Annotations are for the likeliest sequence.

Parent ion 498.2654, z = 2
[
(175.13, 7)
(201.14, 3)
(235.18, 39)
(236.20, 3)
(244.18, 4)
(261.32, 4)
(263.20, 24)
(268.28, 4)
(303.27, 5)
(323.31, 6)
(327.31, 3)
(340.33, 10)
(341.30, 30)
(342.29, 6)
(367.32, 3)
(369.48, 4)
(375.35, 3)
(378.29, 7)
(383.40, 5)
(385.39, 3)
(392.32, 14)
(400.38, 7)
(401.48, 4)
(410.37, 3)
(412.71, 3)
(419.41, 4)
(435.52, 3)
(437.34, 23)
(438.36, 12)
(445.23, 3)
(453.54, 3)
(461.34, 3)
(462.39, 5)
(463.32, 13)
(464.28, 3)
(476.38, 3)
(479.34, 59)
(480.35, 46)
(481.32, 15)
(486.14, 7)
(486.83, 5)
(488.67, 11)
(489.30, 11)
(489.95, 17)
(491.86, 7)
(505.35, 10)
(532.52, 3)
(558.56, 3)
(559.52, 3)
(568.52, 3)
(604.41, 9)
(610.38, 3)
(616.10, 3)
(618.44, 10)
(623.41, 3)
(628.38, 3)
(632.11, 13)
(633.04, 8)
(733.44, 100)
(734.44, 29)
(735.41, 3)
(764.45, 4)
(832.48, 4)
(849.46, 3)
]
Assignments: 261.32 (y2 +NK), 392.32 (y3 +M), 505.35 (y4 +I), 618.44 (y5 +L), 733.44 (y6 +D), 263.20 (b2 +YV), 378.29 (b3 +D), 604.41 (b5 +LI), 849.46 (b7 +MN), 244.18 (y2-NH3), 235.18 (a2), 463.32 (a4), 489.30 (parent-H2O++), 734.44 (y6 M+1)
Top candidate: YVDLIMNK
Reliability: 0.99
Other candidates: none found
Modifications: none | Calculated monoisotopic mass: 994.5158 Da | Observed mass: 994.516 Da | Order not fixed by the main ion series: Y1-V2

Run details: Proteolysis: trypsin. Fragments were measured at unit resolution, so match them within 0.5 m/z.